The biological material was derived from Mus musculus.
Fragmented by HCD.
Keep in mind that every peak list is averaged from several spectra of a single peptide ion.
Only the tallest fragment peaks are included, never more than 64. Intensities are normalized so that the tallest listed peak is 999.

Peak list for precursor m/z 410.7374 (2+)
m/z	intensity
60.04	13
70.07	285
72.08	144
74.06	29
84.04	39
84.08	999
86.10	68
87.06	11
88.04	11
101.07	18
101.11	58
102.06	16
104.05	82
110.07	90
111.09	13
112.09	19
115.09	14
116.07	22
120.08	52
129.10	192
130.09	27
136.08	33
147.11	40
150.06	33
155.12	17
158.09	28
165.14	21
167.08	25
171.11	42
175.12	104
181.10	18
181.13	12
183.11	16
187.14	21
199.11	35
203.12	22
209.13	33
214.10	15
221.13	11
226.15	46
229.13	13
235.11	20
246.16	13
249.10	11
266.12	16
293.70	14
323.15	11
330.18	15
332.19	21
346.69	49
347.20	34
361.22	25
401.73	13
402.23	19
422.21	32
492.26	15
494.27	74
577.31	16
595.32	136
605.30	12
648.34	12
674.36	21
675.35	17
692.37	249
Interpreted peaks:
* 70.07 = immonium P
* 74.06 = immonium T
* 84.08 = immonium K-NH3
* 101.11 = a1+
* 112.09 = immonium R-NH3
* 120.08 = immonium F
* 158.09 = y1-NH3+
* 175.12 = y1+
* 209.13 = b2-NH3+
* 226.15 = b2+
* 229.13 = y2-NH3+
* 246.16 = y2+
* 330.18 = y3-NH3+
* 346.69 = y6++
* 347.20 = y3+
* 401.73 = precursor-H2O++
* 402.23 = precursor-NH3++
* 494.27 = y4+
* 577.31 = y5-H2O+
* 595.32 = y5+
* 674.36 = y6-H2O+
* 675.35 = y6-NH3+
* 692.37 = y6+
Putative IDs:
* KPTFTAR: 99%
Modifications: none
Elemental formula: C37H61N11O10
Matched intensity: 64%
From protein: Sialoadhesin (Siglec1, Q62230)
Position in protein: 601-607